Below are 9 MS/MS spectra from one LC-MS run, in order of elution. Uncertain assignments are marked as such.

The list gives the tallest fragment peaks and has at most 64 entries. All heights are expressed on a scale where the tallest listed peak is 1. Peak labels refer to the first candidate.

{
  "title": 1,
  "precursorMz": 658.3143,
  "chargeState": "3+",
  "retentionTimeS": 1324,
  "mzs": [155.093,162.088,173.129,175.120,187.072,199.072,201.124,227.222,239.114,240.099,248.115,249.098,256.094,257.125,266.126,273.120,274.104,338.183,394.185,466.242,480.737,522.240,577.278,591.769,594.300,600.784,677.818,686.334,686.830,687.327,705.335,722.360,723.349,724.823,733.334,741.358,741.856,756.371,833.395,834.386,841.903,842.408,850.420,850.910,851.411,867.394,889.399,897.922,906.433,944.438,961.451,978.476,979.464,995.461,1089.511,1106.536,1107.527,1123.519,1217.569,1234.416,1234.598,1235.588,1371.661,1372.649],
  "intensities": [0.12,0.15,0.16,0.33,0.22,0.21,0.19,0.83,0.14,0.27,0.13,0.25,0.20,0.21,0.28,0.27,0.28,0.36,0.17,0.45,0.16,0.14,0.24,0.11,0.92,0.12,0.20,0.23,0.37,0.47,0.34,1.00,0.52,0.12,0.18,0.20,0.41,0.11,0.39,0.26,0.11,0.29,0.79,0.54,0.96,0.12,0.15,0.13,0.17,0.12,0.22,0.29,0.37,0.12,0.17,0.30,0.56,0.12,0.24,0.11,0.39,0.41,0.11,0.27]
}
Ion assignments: y1 at 175.120 | y2 at 338.183 | y3 at 466.242 | y4 at 594.300 | y5 at 722.360 | y6 at 850.420 | y7 at 978.476 | y8 at 1106.536 | y9 at 1234.598 | y10 at 1371.661 | y10++ at 686.334 | y13++ at 850.910 | b3 at 273.120 | b8 at 867.394 | b9 at 995.461 | b10 at 1123.519 | y4-NH3 at 577.278 | y5-NH3 at 705.335 | y6-NH3 at 833.395 | y7-NH3 at 961.451 | y8-NH3 at 1089.511 | y9-NH3 at 1217.569 | y10-NH3++ at 677.818 | y13-H2O++ at 841.903 | y14-NH3++ at 906.433 | b3-NH3 at 256.094 | int SL-CO at 173.129 | int SL at 201.124 | int QQ at 257.125 | int HQ at 266.126 | int HQQ at 394.185 | int HQQQ at 522.240 | y10++ M+1 at 686.830 | y10++ M+2 at 687.327 | y13++ M+1 at 851.411
Sequence: SGQSLQ[+0.9840]HQQQQQQQYR
Probability correct: 0.65
Close rivals: SGQSLQHQ[+0.9840]QQQQQQYR (0.20)
These differ only in where the modification sits.

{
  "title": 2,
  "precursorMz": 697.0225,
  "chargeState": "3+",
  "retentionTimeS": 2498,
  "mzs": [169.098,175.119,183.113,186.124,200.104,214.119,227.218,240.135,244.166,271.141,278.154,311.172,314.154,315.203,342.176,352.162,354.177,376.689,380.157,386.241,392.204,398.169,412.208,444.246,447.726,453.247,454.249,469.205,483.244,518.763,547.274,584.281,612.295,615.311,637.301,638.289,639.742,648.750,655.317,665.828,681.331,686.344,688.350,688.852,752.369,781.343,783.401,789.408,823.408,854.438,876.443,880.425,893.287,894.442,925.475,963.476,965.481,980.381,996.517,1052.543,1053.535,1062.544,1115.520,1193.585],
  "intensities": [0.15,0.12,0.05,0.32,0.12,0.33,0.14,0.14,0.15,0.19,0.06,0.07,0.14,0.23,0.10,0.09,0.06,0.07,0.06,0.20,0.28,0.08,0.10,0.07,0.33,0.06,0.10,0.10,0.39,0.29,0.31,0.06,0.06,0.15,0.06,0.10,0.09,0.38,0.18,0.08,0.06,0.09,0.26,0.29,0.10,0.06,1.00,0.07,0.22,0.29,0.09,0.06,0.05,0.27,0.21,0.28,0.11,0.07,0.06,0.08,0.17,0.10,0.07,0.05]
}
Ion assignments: y3 at 315.203 | y4 at 386.241 | y7 at 615.311 | y8 at 686.344 | y9 at 783.401 | y9++ at 392.204 | y10 at 854.438 | y11 at 925.475 | y12 at 996.517 | y13 at 1053.535 | b2 at 214.119 | b3 at 271.141 | b4 at 342.176 | b8 at 584.281 | b9 at 655.317 | b10 at 752.369 | b11 at 823.408 | b12 at 894.442 | b13 at 965.481 | b9-H2O at 637.301 | b9-NH3 at 638.289 | a2 at 186.124 | int AP at 169.098 | int GAA at 200.104 | int AAP at 240.135 | int AAPA at 311.172 | int PAGGD at 398.169 | int PAGGDA at 469.205
Sequence: NVGAGGGAAPAAAAGAAAPAGGDAPAK
Probability correct: 0.99
Elemental formula: C87H141N29O31; Calculated mass: 2088.0348 Da; Share of listed intensity explained: 53%; Bond coverage: 18 of 26; Stretches of unproven order: N1-V2, G5-A8, G21-D23, P25-K27

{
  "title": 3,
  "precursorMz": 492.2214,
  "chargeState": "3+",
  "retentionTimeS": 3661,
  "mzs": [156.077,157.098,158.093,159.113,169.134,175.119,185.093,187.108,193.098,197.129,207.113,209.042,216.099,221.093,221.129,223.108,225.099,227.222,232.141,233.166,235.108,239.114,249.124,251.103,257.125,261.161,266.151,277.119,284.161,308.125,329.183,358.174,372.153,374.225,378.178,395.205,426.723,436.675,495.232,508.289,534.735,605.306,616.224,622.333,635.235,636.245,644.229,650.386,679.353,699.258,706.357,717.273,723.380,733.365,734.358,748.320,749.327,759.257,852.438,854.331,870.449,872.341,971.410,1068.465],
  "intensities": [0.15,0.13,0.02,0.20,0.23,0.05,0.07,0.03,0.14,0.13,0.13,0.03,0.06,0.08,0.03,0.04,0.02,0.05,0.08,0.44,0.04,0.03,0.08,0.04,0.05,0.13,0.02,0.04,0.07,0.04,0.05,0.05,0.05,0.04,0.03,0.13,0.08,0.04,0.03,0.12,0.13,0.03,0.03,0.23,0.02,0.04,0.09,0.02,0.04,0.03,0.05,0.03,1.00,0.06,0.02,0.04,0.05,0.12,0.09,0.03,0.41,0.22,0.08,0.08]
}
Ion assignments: y1 at 156.077 | y2 at 257.125 | y3 at 358.174 | y4 at 495.232 | y5 at 644.229 | y6 at 759.257 | y7 at 872.341 | y7++ at 436.675 | y8 at 971.410 | y9 at 1068.465 | y9++ at 534.735 | b2 at 157.098 | y2-H2O at 239.114 | y7-H2O at 854.331
Sequence: VGYSPVLDC[+45.9877]HTTH
Probability correct: 0.90

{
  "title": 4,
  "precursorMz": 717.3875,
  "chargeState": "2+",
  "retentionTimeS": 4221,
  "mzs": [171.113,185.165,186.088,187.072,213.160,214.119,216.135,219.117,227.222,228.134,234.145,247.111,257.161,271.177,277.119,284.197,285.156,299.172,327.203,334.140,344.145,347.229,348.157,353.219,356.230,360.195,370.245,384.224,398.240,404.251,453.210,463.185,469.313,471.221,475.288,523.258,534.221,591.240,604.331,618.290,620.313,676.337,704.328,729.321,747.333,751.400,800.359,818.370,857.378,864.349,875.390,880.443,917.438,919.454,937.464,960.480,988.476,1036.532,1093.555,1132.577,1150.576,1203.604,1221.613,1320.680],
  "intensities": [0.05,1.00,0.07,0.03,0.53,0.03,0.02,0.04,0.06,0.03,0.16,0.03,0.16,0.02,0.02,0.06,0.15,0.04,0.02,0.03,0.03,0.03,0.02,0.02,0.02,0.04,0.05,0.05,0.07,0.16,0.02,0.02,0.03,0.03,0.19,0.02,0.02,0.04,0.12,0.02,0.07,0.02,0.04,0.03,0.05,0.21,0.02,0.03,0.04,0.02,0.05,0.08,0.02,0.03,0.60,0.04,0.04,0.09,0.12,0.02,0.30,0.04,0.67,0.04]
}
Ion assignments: y2 at 234.145 | y3 at 347.229 | y4 at 404.251 | y5 at 475.288 | y6 at 604.331 | y7 at 751.400 | y8 at 880.443 | y9 at 937.464 | y10 at 1036.532 | y11 at 1093.555 | y12 at 1150.576 | y13 at 1221.613 | y14 at 1320.680 | b2 at 213.160 | b3 at 284.197 | b5 at 398.240 | y2-H2O at 216.135 | y9-H2O at 919.454 | y13-H2O at 1203.604 | a2 at 185.165 | a5 at 370.245 | int VA at 171.113 | int AGG at 186.088 | int GE at 187.072 | int GGV at 214.119 | int VAG at 228.134 | int EF at 277.119 | int VAGG at 285.156 | int GEF at 334.140 | int FEA at 348.157 | int GEFE at 463.185
Sequence: IVAGGVGEFEAGISK
Probability correct: 0.99
Elemental formula: C64H104N16O21; Calculated mass: 1432.7562 Da; Share of listed intensity explained: 81%; Bond coverage: 13 of 14; Stretches of unproven order: S14-K15

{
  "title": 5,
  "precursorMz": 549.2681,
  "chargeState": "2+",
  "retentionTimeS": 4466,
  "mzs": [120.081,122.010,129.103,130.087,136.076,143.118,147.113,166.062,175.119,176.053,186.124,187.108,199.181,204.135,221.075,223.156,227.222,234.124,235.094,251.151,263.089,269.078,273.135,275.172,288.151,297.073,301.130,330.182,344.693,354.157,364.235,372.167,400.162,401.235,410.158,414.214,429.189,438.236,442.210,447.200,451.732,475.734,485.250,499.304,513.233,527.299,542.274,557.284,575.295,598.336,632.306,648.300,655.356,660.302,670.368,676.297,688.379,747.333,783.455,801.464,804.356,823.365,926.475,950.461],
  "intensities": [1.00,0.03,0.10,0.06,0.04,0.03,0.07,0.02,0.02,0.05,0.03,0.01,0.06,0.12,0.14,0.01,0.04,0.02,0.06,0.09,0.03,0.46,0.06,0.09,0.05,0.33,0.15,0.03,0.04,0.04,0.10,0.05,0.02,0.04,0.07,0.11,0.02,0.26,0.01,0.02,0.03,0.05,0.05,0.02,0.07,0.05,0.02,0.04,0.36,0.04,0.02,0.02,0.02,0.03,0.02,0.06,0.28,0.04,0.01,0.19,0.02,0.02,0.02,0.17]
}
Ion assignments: y1 at 147.113 | y2 at 204.135 | y3 at 275.172 | y4 at 438.236 | y5 at 575.295 | y5++ at 288.151 | y6 at 688.379 | y6++ at 344.693 | y7 at 801.464 | y7++ at 401.235 | y8 at 950.461 | y8++ at 475.734 | b2 at 297.073 | b3 at 410.158 | b5 at 660.302 | b6 at 823.365 | y1-H2O at 129.103 | y1-NH3 at 130.087 | y2-H2O at 186.124 | y2-NH3 at 187.108 | a2 at 269.078 | a5 at 632.306 | int IH-CO at 223.156 | int C[+45.9877]I-CO at 235.094 | int IH at 251.151 | int C[+45.9877]I at 263.089 | int HY-CO at 273.135 | int HY at 301.130 | int IIH at 364.235 | int HYA at 372.167 | int IHY at 414.214 | int HYAG at 429.189 | int IHYA at 485.250 | int C[+45.9877]IIH at 513.233 | int IIHY at 527.299 | immonium F at 120.081 | immonium Y at 136.076
Sequence: FC[+45.9877]IIHYAGK
Probability correct: 0.90

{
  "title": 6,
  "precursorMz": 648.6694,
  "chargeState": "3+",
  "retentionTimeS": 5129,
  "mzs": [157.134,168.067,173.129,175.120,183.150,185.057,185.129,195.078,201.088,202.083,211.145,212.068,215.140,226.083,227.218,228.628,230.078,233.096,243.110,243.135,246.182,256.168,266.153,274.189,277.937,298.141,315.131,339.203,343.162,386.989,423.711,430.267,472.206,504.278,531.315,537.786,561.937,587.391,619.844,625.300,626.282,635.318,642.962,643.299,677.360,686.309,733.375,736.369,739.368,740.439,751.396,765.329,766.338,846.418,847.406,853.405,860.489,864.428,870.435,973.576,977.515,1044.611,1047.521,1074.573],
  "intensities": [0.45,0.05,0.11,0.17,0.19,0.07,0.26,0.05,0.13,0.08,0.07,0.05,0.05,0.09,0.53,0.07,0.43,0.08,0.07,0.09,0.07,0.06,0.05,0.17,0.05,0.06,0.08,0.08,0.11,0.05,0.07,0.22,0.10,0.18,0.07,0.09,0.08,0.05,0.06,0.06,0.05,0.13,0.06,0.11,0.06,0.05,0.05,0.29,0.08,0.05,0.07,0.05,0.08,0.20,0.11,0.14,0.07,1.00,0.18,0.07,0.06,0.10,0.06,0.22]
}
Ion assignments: y1 at 175.120 | y2 at 274.189 | y4 at 504.278 | y5 at 635.318 | y6 at 736.369 | y7 at 864.428 | y8 at 977.515 | y9 at 1074.573 | y9++ at 537.786 | b2 at 185.129 | b3 at 256.168 | b7 at 643.299 | b9 at 870.435 | y7-H2O at 846.418 | y7-NH3 at 847.406 | y7-H2O++ at 423.711 | b7-H2O at 625.300 | b7-NH3 at 626.282 | b8-NH3 at 739.368 | b9-NH3 at 853.405 | a2 at 157.134 | int PI-CO at 183.150 | int AE at 201.088 | int NS at 202.083 | int PI at 211.145 | int TM at 233.096 | int AEN at 315.131 | int PIQ at 339.203
Sequence: ALAENSGLNPIQTMTEVR
Probability correct: 0.99
Elemental formula: C81H138N24O29S; Calculated mass: 1942.9782 Da; Share of listed intensity explained: 58%; Bond coverage: 11 of 17; Stretches of unproven order: A1-L2, E4-G7, L8-N9, T15-E16

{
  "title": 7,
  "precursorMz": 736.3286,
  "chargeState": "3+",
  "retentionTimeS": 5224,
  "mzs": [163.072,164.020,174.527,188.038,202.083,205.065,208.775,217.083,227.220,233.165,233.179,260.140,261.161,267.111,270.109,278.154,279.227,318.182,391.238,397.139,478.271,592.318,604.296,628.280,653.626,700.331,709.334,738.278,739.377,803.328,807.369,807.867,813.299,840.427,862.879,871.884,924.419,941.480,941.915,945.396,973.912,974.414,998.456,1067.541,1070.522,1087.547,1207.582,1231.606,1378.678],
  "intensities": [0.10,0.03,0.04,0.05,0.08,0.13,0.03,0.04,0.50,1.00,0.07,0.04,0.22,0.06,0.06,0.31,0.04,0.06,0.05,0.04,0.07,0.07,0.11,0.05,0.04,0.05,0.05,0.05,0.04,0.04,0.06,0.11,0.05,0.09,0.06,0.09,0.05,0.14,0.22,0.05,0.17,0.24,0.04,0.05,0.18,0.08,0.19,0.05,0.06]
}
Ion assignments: y2 at 278.154 | y3 at 391.238 | y4 at 478.271 | y5 at 592.318 | y6 at 739.377 | y7 at 840.427 | y8 at 941.480 | y9 at 1070.522 | y10 at 1207.582 | y10++ at 604.296 | y14++ at 807.369 | y15++ at 871.884 | y16++ at 945.396 | y17++ at 973.912 | b2 at 261.161 | b3 at 318.182 | y15-H2O++ at 862.879 | y17-CH4SO++ at 941.915 | a2 at 233.165 | int NS at 202.083 | int GM[+15.9949] at 205.065 | int ES at 217.083 | int HE at 267.111 | y14++ M+1 at 807.867 | y17++ M+1 at 974.414
Sequence: FLGM[+15.9949]ESC[+45.9877]GIHETTFNSIMK
Probability correct: 0.90

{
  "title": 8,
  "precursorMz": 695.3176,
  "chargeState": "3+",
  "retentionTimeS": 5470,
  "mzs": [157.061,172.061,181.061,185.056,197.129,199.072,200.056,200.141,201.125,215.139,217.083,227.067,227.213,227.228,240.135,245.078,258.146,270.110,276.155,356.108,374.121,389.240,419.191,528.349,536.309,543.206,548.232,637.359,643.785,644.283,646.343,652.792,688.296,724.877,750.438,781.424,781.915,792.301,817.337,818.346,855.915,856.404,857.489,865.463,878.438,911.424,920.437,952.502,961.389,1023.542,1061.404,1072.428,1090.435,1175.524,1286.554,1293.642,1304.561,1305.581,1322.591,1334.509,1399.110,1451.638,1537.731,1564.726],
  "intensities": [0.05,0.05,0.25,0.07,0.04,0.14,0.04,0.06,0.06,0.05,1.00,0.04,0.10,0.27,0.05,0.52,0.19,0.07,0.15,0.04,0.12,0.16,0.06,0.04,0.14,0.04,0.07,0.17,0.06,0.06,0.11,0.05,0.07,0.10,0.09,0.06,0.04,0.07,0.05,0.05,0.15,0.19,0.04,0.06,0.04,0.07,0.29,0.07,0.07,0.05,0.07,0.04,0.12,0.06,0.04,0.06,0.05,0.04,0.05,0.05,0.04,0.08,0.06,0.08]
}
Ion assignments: y2 at 276.155 | y3 at 389.240 | y4 at 536.309 | y5 at 637.359 | y6 at 750.438 | y7 at 865.463 | y8 at 952.502 | y9 at 1023.542 | y13++ at 724.877 | y14++ at 781.424 | y15++ at 855.915 | y16++ at 920.437 | b2 at 245.078 | b3 at 374.121 | b6 at 792.301 | b9 at 1061.404 | b12 at 1334.509 | y2-H2O at 258.146 | y16-H2O++ at 911.424 | b2-H2O at 227.067 | b3-H2O at 356.108 | a2 at 217.083 | int IT-H2O at 197.129 | int IT at 215.139 | int PGD at 270.110 | int C[+45.9877]LR at 419.191 | int PGDASD at 543.206 | int EC[+45.9877]LR at 548.232
Sequence: DEEC[+45.9877]LRPGDASDITFLEK
Probability correct: 0.90

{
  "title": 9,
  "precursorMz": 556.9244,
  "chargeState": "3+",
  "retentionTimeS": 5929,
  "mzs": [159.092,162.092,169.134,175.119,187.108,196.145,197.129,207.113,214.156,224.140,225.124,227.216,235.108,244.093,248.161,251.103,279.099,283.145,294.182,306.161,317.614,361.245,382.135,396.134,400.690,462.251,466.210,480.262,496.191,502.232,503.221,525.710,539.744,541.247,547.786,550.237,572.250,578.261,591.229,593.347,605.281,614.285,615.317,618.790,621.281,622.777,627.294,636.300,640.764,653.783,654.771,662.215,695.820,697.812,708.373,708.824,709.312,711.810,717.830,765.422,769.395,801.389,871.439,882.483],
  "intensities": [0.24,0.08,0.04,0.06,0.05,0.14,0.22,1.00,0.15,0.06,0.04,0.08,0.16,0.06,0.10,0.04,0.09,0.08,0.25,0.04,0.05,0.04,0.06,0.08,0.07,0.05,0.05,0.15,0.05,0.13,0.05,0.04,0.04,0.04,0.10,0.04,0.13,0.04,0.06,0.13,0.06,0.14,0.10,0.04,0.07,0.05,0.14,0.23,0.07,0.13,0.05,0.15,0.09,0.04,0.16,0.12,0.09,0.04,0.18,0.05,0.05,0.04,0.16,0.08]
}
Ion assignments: y2 at 248.161 | y3 at 361.245 | y7 at 765.422 | y11++ at 636.300 | y12++ at 717.830 | b2 at 235.108 | b5 at 662.215 | y11-H2O++ at 627.294 | y12-H2O++ at 708.824 | y12-NH3++ at 709.312 | a2 at 207.113
Sequence: SFYPEEISSMVLTK plus a calcium ion in place of two protons (+37.947 Da), site not determined
Probability correct: 0.40

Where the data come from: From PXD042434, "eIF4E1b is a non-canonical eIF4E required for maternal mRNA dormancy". The sample was taken from Danio rerio. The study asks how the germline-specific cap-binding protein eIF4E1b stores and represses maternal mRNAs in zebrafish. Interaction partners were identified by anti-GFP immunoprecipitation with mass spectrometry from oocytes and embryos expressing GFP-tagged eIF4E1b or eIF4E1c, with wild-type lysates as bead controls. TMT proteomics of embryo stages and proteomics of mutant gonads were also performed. The protein sample was treated with trypsin for digestion. MS/MS fragmentation: HCD.